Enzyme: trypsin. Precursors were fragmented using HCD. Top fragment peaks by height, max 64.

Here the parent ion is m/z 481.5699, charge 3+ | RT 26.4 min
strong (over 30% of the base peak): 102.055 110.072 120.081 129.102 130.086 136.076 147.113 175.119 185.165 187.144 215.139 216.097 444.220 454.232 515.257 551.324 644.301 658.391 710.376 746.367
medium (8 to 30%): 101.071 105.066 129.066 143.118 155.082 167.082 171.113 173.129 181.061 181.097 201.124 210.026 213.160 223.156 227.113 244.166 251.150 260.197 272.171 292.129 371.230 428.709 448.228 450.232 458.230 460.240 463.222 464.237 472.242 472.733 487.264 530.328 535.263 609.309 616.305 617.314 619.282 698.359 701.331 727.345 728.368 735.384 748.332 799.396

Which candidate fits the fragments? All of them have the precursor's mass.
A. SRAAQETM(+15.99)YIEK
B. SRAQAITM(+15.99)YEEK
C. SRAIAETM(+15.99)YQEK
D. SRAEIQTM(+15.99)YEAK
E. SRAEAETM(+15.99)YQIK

Option E.

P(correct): 99%
What each peak is: 129.10 -> y1-18 | 147.11 -> y1 | 515.26 -> b5 | 444.22 -> b4 | 130.09 -> y1-17 | 644.30 -> b6 | 136.08 -> imm. Y | 551.32 -> y4 | 102.06 -> imm. E | 260.20 -> y2 | 101.07 -> imm. Q | 698.36 -> y5 | 460.24 -> precursor-64(3+) | 616.31 -> a6 | 799.40 -> y6 | 227.11 -> b2-17 | 487.26 -> a5 | 371.23 -> y3-17